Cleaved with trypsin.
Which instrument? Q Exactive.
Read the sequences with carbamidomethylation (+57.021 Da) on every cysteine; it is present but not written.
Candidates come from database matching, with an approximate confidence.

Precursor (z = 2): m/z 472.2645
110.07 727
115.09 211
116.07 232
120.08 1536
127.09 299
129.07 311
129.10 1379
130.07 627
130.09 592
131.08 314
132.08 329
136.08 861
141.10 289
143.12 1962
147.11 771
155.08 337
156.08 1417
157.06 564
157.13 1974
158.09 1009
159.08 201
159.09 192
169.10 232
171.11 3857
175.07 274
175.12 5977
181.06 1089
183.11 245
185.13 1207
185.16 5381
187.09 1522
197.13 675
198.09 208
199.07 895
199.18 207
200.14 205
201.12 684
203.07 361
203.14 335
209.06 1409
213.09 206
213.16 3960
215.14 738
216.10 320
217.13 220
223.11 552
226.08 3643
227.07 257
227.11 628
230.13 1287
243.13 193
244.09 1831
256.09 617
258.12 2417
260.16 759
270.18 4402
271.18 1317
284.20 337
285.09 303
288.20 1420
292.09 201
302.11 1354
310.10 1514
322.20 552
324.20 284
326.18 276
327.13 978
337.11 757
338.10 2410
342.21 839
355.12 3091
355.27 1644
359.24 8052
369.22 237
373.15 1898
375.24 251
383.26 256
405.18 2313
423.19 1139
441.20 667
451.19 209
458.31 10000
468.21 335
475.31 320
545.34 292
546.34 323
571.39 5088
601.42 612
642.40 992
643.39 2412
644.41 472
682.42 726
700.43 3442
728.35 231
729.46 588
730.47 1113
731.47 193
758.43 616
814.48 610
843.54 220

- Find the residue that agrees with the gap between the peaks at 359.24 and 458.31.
  The separation is 99.07, consistent with valine (V) at residue mass 99.07.

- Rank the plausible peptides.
  #1 ENELVALR 0.99

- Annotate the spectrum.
  y4 458.31
y3 359.24
y1 175.12
y5 571.39
b2-H2O 226.08
y6 700.43
b3-H2O 355.12
b2 244.09
y2 288.20
y2-NH3 271.18
y1-NH3 158.09
y3-NH3 342.21
y6-H2O 682.42
y7 814.48
int LVA 284.20
b4-H2O 468.21
a2 216.10
b2-NH3 227.07

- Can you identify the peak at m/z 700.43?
  The peak at m/z 700.43 belongs to y6, i.e. the last 6 residues (ELVALR), charge 1+.